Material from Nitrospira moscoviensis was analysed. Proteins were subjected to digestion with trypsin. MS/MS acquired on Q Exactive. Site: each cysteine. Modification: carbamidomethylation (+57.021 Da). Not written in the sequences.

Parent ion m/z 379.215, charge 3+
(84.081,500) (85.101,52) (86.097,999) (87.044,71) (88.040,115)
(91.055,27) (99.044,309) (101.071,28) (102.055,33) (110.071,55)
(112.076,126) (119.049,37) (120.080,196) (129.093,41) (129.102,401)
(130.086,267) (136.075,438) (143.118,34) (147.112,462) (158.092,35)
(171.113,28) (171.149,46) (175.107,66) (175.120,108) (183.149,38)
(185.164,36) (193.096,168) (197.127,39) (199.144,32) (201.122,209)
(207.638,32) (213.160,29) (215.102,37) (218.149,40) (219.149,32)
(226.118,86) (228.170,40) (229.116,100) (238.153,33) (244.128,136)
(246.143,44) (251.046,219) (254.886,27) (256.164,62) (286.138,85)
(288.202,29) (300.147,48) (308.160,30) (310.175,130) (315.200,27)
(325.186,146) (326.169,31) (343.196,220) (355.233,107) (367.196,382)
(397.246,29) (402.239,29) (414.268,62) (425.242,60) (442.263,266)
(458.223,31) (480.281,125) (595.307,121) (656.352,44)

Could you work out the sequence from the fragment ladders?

Precursor m/z = 379.215, charge = 3+, neutral mass = 1134.623 Da.

y ladder, starting at 19.018 for water plus a proton, read from the C-terminus:
y1 147.112: +128.094 = K
y2 310.175: +163.063 = Y
y3 367.196: +57.021 = G
y4 480.281: +113.085 = L/I
y5 595.307: +115.026 = D
Gap between the last y ion and the whole peptide (MH+): 540.32 = an open gap

Reading the b ions from the N-terminus, with a proton (1.007) as the start:
b2 244.128: +243.121 = a gap, perhaps D + K, or G + W, or R + S
b3 343.196: +99.068 = V
b4 442.263: +99.067 = V
b6 656.352: +214.089 = a gap, perhaps D + V

Across the two ladders, b 442.263 to the complement of y 595.307: 99.07 = V

That gives [gap 243.121]VVVDLGYK; these steps do not settle the rest. Read L as L or I.

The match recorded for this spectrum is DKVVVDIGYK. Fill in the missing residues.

DK accounts for the 243.121 gap (calc. 243.122).
The peptide's calculated mass is 1134.628 Da.

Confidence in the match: 99%
Identified fragments: {"147.11": "y1", "310.18": "y2", "367.20": "y3", "480.28": "y4", "595.31": "y5", "244.13": "b2", "343.20": "b3", "442.26": "b4", "656.35": "b6", "129.10": "y1-H2O", "130.09": "y1-NH3", "226.12": "b2-H2O", "325.19": "b3-H2O", "326.17": "b3-NH3", "425.24": "b4-NH3", "88.04": "a1", "315.20": "a3", "414.27": "a4", "143.12": "IG-CO internal", "171.11": "IG internal", "171.15": "VV-CO internal", "199.14": "VV internal", "201.12": "DI-CO internal", "215.10": "VD internal", "228.17": "KV internal", "229.12": "DI internal", "286.14": "DIG internal", "84.08": "imm K-NH3", "86.10": "imm L/I", "136.08": "imm Y"}